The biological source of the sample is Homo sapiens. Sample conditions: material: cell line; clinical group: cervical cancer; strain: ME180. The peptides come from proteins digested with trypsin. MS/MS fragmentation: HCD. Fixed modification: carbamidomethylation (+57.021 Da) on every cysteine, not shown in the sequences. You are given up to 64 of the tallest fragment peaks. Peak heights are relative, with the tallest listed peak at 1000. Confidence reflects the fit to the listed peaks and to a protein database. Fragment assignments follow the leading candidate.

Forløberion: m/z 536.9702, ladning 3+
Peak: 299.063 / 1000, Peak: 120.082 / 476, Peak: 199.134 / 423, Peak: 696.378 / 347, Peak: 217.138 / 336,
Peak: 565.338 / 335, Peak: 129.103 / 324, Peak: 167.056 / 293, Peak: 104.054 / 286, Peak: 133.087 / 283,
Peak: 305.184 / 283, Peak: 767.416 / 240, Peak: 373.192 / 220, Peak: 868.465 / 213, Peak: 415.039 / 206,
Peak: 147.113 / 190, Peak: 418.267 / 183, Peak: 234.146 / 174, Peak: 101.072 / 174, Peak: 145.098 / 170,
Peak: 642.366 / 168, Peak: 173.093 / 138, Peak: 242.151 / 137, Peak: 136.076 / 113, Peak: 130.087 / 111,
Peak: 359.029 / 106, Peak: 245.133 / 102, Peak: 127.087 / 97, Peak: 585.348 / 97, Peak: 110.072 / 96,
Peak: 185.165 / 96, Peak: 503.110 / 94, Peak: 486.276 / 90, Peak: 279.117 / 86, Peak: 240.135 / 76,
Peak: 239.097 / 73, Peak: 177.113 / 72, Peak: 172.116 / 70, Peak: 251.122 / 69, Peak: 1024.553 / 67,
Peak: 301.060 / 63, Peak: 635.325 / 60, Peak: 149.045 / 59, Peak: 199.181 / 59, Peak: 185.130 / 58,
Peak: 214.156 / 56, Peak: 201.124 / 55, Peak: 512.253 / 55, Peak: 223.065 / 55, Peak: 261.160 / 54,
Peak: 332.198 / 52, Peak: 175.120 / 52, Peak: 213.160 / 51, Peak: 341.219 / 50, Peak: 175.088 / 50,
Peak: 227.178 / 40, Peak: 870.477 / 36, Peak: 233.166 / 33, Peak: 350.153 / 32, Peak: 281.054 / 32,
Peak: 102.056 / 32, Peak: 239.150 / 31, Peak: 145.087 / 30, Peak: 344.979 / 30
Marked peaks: 147.11 = y1, 234.15 = y2, 305.18 = y3, 418.27 = y4, 565.34 = y5, 696.38 = y6, 767.42 = y7, 868.47 = y8, 1024.55 = y10, 245.13 = b2, 373.19 = b3, 486.28 = b4, 585.35 = b5, 642.37 = b6, 129.10 = y1-H2O, 130.09 = y1-NH3, 201.12 = y4-NH3++, 217.14 = a2, 145.10 = int TA-CO, 173.09 = int TA, 185.13 = int IA, 185.17 = int LV-CO, 213.16 = int LV, 214.16 = int LQ-CO, 233.17 = int FI-CO, 242.15 = int LQ, 251.12 = int MF-CO, 261.16 = int FI, 279.12 = int MF, 332.20 = int FIA, 341.22 = int QLV, 350.15 = int AMF, 101.07 = Imm-Q, 104.05 = Imm-M, 120.08 = Imm-F
Top hit: MLQLVGVTAMFIASK, 0.99
Modified residues: none; Molecular formula: C73H125N17O19S2; Intensity explained: 60%; Bond coverage: 13 of 14; Source protein: G2/mitotic-specific cyclin-B1 (CCNB1, P14635); Taxon: Homo sapiens